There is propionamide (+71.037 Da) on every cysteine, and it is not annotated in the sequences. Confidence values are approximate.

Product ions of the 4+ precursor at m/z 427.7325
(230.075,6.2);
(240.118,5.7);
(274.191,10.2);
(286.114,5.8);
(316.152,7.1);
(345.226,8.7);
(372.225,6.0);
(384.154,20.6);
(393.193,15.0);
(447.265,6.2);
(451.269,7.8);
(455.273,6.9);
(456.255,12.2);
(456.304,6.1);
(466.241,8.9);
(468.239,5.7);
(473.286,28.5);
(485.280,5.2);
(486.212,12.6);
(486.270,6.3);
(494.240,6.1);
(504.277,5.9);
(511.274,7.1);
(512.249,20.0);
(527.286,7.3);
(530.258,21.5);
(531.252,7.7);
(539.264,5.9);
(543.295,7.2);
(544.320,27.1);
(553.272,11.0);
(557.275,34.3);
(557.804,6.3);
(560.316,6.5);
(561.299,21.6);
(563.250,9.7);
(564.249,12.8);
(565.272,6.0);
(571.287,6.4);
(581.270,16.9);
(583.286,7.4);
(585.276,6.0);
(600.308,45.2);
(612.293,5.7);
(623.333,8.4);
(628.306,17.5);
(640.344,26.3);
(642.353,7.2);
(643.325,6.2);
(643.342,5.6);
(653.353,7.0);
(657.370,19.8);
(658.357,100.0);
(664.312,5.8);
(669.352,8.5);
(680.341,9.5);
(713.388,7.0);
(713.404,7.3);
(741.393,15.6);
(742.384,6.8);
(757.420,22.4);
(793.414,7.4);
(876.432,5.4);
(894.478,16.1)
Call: IGSLDNITHVPGGGN[Deamidated]KK (confidence 80%); alternatively something else (confidence 20%)
Neutral mass: 1706.901 Da
Peak assignments:
m/z 316.152: int. SLD
m/z 372.225: y3-18
m/z 384.154: int. PGGGN[Deamidated]
m/z 447.265: y4
m/z 451.269: int. ITHV
m/z 466.241: int. NITH
m/z 468.239: b5-18
m/z 504.277: y5
m/z 512.249: int. PGGGN[Deamidated]K
m/z 561.299: y6
m/z 583.286: b6-17
m/z 600.308: b6
m/z 658.357: y7
m/z 669.352: y13(2+)
m/z 713.388: b7
m/z 757.420: y8
m/z 894.478: y9

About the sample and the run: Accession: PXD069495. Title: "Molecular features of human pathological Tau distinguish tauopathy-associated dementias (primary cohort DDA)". Sample: Homo sapiens. Pathological Tau was isolated from post-mortem brains of people with different tauopathies (Alzheimer disease, familial AD, chronic traumatic encephalopathy, corticobasal degeneration, Pick's disease, progressive supranuclear palsy, dementia with Lewy bodies) and healthy controls to map disease-specific post-translational modifications. This subset holds data-dependent acquisition runs of sarkosyl-insoluble Tau fractions from Alzheimer disease and chronic traumatic encephalopathy cases. Experimental condition: material: cerebral cortex; clinical group: Alzheimer disease; extract: sarkosyl-insoluble fraction. Proteolysis: trypsin. Mass spectrometer used: timsTOF Pro.